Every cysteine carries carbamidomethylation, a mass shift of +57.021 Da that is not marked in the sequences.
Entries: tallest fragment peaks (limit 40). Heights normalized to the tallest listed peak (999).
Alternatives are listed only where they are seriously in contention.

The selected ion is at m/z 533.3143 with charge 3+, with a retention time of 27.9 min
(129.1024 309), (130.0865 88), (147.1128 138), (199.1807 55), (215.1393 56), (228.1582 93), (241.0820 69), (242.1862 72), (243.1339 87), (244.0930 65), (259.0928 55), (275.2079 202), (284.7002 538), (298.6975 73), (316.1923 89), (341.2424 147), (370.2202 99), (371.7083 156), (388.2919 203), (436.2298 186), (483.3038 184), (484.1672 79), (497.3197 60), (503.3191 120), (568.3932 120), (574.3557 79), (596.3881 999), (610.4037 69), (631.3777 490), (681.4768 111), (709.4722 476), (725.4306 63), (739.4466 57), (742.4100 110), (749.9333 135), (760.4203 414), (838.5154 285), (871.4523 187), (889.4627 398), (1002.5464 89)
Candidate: VNRLLIEEGADIKK
Confidence: firm
Formula: C70H124N20O22
Matched intensity: 85%
Protein match: Succinate--CoA ligase [ADP-forming] subunit beta (sucC, Q0KE75)
Precursor neutral mass: 1596.921 Da
Stretches of unproven order: N2-R3
Peak labels:
* 596.3881 = b5
* 631.3777 = y6
* 709.4722 = b6
* 760.4203 = y7
* 889.4627 = y8
* 129.1024 = y1-H2O
* 838.5154 = b7
* 388.2919 = y3
* 275.2079 = y2
* 871.4523 = y8-H2O
* 436.2298 = y8-H2O++
* 483.3038 = b4
* 371.7083 = y7-H2O++
* 147.1128 = y1
* 749.9333 = y13++
* 503.3191 = y4
* 568.3932 = a5
* 681.4768 = a6
* 742.4100 = y7-H2O
* 370.2202 = b3
* 1002.5464 = y9
* 316.1923 = y6++
* 130.0865 = y1-NH3
* 243.1339 = internal IE
* 574.3557 = y5
* 298.6975 = b5++
* 242.1862 = internal IK
* 241.0820 = internal EE-H2O
* 244.0930 = internal GAD
* 497.3197 = internal NRLL
* 215.1393 = internal IE-CO
* 259.0928 = internal EE

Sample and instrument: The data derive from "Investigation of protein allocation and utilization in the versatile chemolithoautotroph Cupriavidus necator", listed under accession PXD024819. This sample is of Cupriavidus necator H16 origin. Sample details: strain: H16 (DSM 428); genome: GCA_000009285.2; material: whole cells; setting: chemostat steady state; medium: minimal medium, ammonium limitation (fructose carbon source); dilution rate: 0.20 per hour. The peptides come from proteins digested with trypsin. Run on Q Exactive HF, fragmented with HCD.